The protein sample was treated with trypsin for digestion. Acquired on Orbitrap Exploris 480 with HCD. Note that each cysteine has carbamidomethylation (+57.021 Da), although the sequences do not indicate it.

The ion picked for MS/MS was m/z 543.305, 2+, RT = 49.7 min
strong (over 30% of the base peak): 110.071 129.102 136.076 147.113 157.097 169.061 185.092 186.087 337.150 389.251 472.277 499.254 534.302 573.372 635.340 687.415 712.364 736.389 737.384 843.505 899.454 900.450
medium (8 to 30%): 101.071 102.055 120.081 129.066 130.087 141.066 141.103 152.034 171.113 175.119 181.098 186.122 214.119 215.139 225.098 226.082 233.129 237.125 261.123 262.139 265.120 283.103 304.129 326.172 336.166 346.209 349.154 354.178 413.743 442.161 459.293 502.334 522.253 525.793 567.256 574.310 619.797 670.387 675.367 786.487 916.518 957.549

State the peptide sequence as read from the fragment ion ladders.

The precursor at m/z 543.305, charge 2+, has a neutral mass of 1084.595 Da.

y series, read from the C-terminus, starting from water plus a proton (19.018):
y1 175.119: +156.101 = R
y3 389.251: +214.132 = a gap consistent with L/I + T
y4 502.334: +113.083 = L/I
y5 573.372: +71.038 = A
y6 687.415: +114.043 = N
y7 786.487: +99.072 = V
y8 843.505: +57.018 = G
y9 957.549: +114.044 = N
Difference between MH+ and the last y ion: 128.05 = Q

Combined: QNGVNAL[214.132]R. These steps give only the mass of each gap. L = Leu or Ile.

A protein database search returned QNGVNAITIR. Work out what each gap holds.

Gap 214.132 -> TI (214.132)
Whole peptide: calculated 1084.599 Da, measured 1084.595.

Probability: 95%
Interpreted peaks: 175.119 [y(1)] | 389.251 [y(3)] | 502.334 [y(4)] | 573.372 [y(5)] | 687.415 [y(6)] | 786.487 [y(7)] | 843.505 [y(8)] | 957.549 [y(9)] | 670.387 [y(6)-NH3] | 413.743 [y(8)-NH3 2+] | 225.098 [b(2)-H2O] | 226.082 [b(2)-NH3] | 283.103 [b(3)-NH3] | 567.256 [b(6)-NH3] | 101.071 [a(1)] | 534.302 [precursor-H2O 2+]
Probable second peptide in the scan: SPYYDIAQK/2 at m/z 542.77, with 147.113 [y(1)] | 185.092 [b(2)] | 346.209 [y(3)] | 459.293 [y(4)] | 737.384 [y(6)] | 900.450 [y(7)]